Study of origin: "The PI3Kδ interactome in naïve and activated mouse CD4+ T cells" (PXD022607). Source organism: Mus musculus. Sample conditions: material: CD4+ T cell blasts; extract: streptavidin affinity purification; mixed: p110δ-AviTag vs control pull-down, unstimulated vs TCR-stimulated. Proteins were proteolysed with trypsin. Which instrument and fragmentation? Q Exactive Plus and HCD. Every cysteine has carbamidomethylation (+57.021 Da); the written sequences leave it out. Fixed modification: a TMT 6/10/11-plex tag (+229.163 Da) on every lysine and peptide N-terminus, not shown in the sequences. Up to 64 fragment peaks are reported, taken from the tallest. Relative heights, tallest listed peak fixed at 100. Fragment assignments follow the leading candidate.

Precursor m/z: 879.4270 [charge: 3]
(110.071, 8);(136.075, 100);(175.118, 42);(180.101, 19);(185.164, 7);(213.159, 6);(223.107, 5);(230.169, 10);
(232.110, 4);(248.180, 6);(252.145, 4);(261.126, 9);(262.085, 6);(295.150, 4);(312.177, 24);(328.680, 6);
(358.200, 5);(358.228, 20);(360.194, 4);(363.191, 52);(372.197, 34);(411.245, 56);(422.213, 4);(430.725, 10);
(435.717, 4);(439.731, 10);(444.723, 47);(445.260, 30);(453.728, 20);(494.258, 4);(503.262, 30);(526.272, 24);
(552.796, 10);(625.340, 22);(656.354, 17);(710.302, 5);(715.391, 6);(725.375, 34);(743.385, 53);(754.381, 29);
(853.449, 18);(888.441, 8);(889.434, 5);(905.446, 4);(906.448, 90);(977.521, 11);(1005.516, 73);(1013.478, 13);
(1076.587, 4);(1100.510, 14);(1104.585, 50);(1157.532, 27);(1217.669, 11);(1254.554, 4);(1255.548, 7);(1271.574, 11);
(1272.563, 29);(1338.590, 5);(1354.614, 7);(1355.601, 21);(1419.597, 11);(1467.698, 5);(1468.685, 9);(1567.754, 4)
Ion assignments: y1 (175.118) | y2 (312.177) | y3 (411.245) | y4 (526.272) | y5 (625.340) | y6 (754.381) | y7 (853.449) | y8 (1013.478) | y9 (1100.510) | y10 (1157.532) | y11 (1272.563) | y12 (1419.597) | y12²⁺ (710.302) | b1 (358.228) | b2 (445.260) | b4 (656.354) | b5 (743.385) | b6 (906.448) | b7 (1005.516) | b8 (1104.585) | b9 (1217.669) | y2-NH3 (295.150) | y11-H2O (1254.554) | y12-CH4SO (1355.601) | y13-CH4SO (1468.685) | y14-CH4SO (1567.754) | b5-H2O (725.375) | b6-H2O (888.441) | a5 (715.391) | a7 (977.521) | a8 (1076.587) | int VI-CO (185.164) | int VI (213.159) | int IM[Oxidation] (261.126) | int VIM[Oxidation] (360.194) | imm(H) (110.071) | imm(Y) (136.075) | tag ion (230.169)
Likeliest peptide: QSPNSYVVIM[Oxidation]N[Deamidated]GSCVEVDVHR (0.98)
Modified residues: oxidation on M10 and deamidation on N11 | Formula: C108[13C]4H179N30[15N]O38S2 | Precursor error: +0.7 ppm | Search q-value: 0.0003 | Protein: Acetyl-CoA carboxylase 1 (Acaca, Q5SWU9) | Protein positions: 687-707 | Species: Mus musculus | Residues the ladder does not order: P3-N4